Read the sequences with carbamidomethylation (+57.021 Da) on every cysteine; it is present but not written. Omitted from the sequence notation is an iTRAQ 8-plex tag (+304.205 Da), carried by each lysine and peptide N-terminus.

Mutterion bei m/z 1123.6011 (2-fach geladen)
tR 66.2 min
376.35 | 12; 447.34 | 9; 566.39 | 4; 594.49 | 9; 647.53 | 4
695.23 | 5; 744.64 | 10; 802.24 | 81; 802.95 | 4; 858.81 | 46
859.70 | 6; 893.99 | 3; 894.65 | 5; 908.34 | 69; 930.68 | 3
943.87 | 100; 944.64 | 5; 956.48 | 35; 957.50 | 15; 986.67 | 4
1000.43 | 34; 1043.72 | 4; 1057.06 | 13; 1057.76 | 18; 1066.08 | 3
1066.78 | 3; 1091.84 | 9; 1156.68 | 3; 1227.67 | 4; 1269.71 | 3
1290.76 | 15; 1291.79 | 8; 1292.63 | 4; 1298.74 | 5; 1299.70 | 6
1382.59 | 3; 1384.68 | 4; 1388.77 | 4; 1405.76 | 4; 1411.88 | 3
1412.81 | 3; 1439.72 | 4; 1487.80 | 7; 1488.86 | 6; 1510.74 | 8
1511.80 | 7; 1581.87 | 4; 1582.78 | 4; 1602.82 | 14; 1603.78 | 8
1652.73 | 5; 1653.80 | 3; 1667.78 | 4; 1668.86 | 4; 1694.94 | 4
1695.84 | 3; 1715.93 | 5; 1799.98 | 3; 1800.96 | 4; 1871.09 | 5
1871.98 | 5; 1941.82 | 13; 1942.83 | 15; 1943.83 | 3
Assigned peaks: 1290.76 (y9); 1405.76 (y10); 1652.73 (y12); 1799.98 (y13); 1871.09 (y14); 376.35 (b1); 447.34 (b2); 594.49 (b3); 956.48 (b6); 1487.80 (b8); 744.64 (b8++); 1602.82 (b9); 802.24 (b9++); 1715.93 (b10); 908.34 (b11++); 943.87 (b12++); 1000.43 (b13++); 1057.06 (b14++); 566.39 (a3); 858.81 (y8 or b10++); 957.50 (b6 isotope); 1291.79 (y9 isotope); 1488.86 (b8 isotope); 1603.78 (b9 isotope); 1653.80 (y12 isotope); 1800.96 (y13 isotope); 1871.98 (y14 isotope)
Possible identities: {"AAFSCDKVDIVAIND": "99%"}
Modifications: only the fixed ones | Error: +0.1 ppm | Intensity explained: 73% | Bond coverage: 12 of 14 | Residues whose order the peaks leave open: S4-C5, K7-V8

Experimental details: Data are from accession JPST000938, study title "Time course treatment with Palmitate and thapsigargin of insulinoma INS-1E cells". The sample was taken from Rattus rattus. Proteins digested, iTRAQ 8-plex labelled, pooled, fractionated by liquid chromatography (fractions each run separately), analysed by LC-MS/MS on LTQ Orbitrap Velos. Sample conditions: material: INS-1E insulinoma cells; strain: INS-1E. enzyme=trypsin. Instrument used: LTQ Orbitrap Velos. Fragmentation used: CID. Fragment masses are of low resolution, good to about 0.5 m/z.